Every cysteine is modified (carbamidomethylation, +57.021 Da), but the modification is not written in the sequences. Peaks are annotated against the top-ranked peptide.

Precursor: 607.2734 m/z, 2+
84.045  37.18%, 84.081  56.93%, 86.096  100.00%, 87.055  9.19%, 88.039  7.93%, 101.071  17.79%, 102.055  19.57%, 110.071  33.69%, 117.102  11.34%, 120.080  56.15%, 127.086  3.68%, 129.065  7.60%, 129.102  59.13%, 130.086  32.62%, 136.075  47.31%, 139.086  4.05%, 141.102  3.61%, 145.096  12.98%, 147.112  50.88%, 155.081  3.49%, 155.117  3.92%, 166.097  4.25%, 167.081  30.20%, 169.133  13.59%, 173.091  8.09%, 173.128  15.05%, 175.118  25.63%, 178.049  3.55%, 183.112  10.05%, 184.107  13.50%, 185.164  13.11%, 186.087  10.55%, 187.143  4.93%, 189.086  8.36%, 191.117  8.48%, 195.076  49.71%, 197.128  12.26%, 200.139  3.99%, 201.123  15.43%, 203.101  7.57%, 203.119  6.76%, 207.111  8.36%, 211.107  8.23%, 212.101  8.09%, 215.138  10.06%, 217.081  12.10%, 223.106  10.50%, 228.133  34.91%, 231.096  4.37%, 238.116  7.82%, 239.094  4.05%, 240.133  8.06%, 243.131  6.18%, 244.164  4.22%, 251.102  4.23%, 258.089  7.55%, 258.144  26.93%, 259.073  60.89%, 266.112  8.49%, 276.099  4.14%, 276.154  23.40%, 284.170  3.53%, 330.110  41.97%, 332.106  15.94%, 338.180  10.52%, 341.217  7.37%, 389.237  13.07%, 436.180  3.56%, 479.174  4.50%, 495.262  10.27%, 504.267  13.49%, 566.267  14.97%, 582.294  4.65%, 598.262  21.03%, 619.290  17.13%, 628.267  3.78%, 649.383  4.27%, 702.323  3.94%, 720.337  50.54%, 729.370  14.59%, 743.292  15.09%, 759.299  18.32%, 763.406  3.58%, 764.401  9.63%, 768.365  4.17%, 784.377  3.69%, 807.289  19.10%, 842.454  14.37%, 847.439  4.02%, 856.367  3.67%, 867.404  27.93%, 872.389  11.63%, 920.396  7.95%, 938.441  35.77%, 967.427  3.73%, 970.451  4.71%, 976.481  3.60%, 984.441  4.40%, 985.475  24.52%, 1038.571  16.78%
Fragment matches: 84.045: imm. E-H2O | 84.081: imm. K-NH3 | 86.096: imm. L/I | 88.039: imm. D | 101.071: a1 | 102.055: imm. E | 120.080: imm. F | 129.102: y1-H2O | 130.086: y1-NH3 | 147.112: y1 | 212.101: b2-CH4SO | 258.089: b2-H2O | 258.144: y2-H2O | 259.073: b2-NH3 | 276.099: b2 | 276.154: y2 | 330.110: b3-NH3 | 332.106: int(TDD) | 389.237: y3 | 479.174: int(FTDD) | 504.267: y4 | 598.262: prec-H2O++ | 619.290: y5 | 702.323: y6-H2O | 720.337: y6 | 807.289: b7-H2O | 867.404: y7 | 938.441: y8
Sequences that fit:
1) QM(+15.99)AFTDDLEK	0.99
Elemental formula: C51H80N12O20S
Calculated monoisotopic mass: 1212.5333 Da
Precursor mass error: -0.8 ppm
Explained intensity: 52%
Cleavages seen: 8 of 9
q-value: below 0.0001

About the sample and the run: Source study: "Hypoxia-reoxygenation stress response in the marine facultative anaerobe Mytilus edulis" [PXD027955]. Sample: Mytilus edulis. Conditions of this sample: material: digestive gland mitochondria; extract: phosphoprotein enrichment; treatment: normoxic control. Proteins were proteolysed with trypsin. MS used: Q Exactive.